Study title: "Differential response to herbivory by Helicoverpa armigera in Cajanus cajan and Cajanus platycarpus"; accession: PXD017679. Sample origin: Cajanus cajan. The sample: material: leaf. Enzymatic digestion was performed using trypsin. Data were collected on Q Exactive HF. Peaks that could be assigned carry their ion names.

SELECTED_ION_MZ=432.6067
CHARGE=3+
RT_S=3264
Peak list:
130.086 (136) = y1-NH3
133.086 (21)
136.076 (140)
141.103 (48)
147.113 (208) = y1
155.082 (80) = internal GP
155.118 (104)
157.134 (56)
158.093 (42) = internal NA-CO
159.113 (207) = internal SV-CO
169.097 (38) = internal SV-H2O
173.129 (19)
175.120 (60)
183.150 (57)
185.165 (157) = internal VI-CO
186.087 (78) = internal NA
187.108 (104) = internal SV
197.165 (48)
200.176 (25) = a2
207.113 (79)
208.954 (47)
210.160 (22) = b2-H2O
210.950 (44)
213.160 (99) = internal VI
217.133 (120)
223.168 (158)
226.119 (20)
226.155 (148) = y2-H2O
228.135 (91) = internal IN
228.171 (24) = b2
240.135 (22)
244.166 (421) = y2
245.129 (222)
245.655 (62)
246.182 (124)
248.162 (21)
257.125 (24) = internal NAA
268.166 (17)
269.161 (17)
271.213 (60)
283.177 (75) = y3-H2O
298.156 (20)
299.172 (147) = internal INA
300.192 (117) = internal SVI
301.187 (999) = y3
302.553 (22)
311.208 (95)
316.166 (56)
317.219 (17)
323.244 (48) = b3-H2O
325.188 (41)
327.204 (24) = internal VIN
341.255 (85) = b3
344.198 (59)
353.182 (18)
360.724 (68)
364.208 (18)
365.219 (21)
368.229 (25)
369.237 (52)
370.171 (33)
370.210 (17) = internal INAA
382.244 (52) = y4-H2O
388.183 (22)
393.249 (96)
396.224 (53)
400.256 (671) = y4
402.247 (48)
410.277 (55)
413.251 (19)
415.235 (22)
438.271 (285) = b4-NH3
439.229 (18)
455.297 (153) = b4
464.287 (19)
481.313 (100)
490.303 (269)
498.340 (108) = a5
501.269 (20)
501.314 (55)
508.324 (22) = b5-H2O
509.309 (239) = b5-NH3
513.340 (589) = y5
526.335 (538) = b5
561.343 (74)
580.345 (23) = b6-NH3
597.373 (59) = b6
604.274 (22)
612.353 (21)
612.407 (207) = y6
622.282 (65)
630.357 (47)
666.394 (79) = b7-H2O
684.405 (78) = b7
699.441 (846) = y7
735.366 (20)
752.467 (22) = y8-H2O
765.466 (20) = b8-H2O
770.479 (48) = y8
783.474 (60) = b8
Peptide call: KVINAASVIVGPK
How sure: confident, 99%
Modified residues: none; Elemental formula: C59H106N16O16; Precursor mass error: +0.8 ppm; Matched intensity: 70%; Taxon: Cajanus cajan; Measured neutral mass: 1294.798 Da; Stretches of unproven order: K1-V2
Likely interfering peptide: AYKDGSIAPFVK, 3+, precursor 432.57. Ions: y2 246.182, y3 393.249, y4 490.303, y5 561.343, b6 622.282, b7 735.366